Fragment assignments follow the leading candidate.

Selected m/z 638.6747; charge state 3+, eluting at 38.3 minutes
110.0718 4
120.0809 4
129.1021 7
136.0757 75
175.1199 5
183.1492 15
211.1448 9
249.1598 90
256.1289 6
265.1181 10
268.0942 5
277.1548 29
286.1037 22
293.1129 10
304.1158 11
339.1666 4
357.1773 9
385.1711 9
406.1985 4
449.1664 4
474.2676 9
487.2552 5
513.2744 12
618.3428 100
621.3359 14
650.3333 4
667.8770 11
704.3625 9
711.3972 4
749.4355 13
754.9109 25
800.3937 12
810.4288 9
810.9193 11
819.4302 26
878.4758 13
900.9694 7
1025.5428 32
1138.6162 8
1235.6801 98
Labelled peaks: y1 +R 175.1199 | y4 +GIE 474.2676 | y5 +F 621.3359 | y6 +K 749.4355 | y7 +E 878.4758 | y8 +F 1025.5428 | y8++ 513.2744 | y9 +I 1138.6162 | y10 +P 1235.6801 | y10++ 618.3428 | y11++ +V 667.8770 | y12++ +S 711.3972 | y13++ +S 754.9109 | y14++ +E 819.4302 | y15++ +Y 900.9694 | b2 +LY 277.1548 | b3 +E 406.1985 | y14-H2O++ 810.4288 | y14-NH3++ 810.9193 | a2 249.1598 | int PI-CO 183.1492 | int PI 211.1448 | int YE-CO 265.1181 | int ESS-H2O 286.1037 | int YE 293.1129 | int ESS 304.1158 | int PIFE 487.2552 | F immonium 120.0809 | Y immonium 136.0757
Proposed peptide: LYESSVPIFEKFGIER
Match confidence: 0.99
Other possibilities: -
Mods: none
Calculated mass: 1912.9935 Da
Precursor error: +4.6 ppm
Explained intensity: 90%
Bonds covered: 13 of 15
Protein: Ribonuclease, Rne/Rng family (Celly_1029, F0RE96)
Measured neutral mass: 1913.002 Da
Residues the ladder does not order: G13-E15

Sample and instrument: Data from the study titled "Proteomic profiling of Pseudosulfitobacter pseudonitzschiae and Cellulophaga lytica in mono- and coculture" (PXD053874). Species listed for the study: Cellulophaga lytica and Pseudosulfitobacter pseudonitzschiae. Recorded for this sample: material: cells from agar colonies; medium: RMAR agar (1.2% agar). The protein sample was treated with trypsin for digestion. Acquisition details: instrument Orbitrap Exploris 480, fragmentation HCD.